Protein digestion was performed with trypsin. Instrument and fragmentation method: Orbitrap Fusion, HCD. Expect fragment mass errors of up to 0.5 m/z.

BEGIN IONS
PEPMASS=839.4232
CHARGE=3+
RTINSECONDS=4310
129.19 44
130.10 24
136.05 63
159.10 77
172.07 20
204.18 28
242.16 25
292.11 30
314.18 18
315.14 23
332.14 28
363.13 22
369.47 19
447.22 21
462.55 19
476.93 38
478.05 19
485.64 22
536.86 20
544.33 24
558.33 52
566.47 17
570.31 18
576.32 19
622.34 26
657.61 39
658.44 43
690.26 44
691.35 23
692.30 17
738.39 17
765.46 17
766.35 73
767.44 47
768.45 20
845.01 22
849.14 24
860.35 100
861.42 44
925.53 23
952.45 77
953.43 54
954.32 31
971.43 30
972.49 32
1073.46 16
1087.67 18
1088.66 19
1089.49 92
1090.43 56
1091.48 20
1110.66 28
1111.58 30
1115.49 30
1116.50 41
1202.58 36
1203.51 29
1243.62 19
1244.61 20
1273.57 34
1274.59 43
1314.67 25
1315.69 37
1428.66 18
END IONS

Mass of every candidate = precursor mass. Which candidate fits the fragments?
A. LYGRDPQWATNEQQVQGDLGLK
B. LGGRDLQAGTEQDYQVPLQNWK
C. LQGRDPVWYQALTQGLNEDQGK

Answer C: LQGRDPVWYQALTQGLNEDQGK. Matched b and y ions stand at 4 for A, 5 for B and 22 for C.

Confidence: confident
Ions assigned:
136.05 Y immonium
159.10 W immonium
204.18 y2
242.16 b2
314.18 y3-18
315.14 y3-17
332.14 y3
447.22 y4
476.93 b8(2+)
558.33 b9(2+)
570.31 b5
576.32 y5
622.34 b10(2+)
657.61 b11(2+)
690.26 y6
691.35 y6 iso1
738.39 a7
766.35 b7
767.44 b7 iso1
860.35 y8
861.42 y8 iso1
925.53 y16(2+)
952.45 b8
953.43 b8 iso1
971.43 b17(2+) or y9-17
1089.49 y10
1090.43 y10 iso1
1115.49 b9
1202.58 y11
1203.51 y11 iso1
1243.62 b10
1273.57 y12
1314.67 b11